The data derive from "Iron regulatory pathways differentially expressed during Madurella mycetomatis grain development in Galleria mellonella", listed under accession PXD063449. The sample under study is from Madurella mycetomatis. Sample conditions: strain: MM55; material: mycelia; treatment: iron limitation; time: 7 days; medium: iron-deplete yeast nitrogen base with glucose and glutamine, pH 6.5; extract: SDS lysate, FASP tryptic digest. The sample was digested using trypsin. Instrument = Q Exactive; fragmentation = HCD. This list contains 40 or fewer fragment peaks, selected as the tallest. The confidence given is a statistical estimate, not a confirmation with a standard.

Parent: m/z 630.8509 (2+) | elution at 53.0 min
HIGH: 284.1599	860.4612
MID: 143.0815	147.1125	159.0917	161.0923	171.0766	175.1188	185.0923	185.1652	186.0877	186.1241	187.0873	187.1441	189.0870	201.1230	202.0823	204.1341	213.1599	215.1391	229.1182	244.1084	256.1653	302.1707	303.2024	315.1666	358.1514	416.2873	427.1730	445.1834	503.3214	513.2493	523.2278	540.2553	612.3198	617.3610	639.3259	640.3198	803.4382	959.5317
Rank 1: STIVGWNSIVGK (prob. 0.99)
Molecular formula: C57H93N15O17; Calculated mass: 1259.6874 Da; Matched intensity: 77%; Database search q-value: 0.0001; Precursor neutral mass: 1259.687 Da; Stretches of unproven order: S1-T2
Peaks accounted for: 147.1125 = y1, 204.1341 = y2, 303.2024 = y3, 416.2873 = y4, 503.3214 = y5, 617.3610 = y6, 803.4382 = y7, 860.4612 = y8, 959.5317 = y9, 189.0870 = b2, 302.1707 = b3, 186.1241 = y2-H2O, 171.0766 = b2-H2O, 284.1599 = b3-H2O, 161.0923 = a2, 185.1652 = internal-IV-CO, 187.1441 = internal-TI-CO, 201.1230 = internal-SI, 202.0823 = internal-NS, 213.1599 = internal-IV, 215.1391 = internal-TI, 244.1084 = internal-GW, 315.1666 = internal-NSI, 358.1514 = internal-GWN, 445.1834 = internal-GWNS, 159.0917 = imm W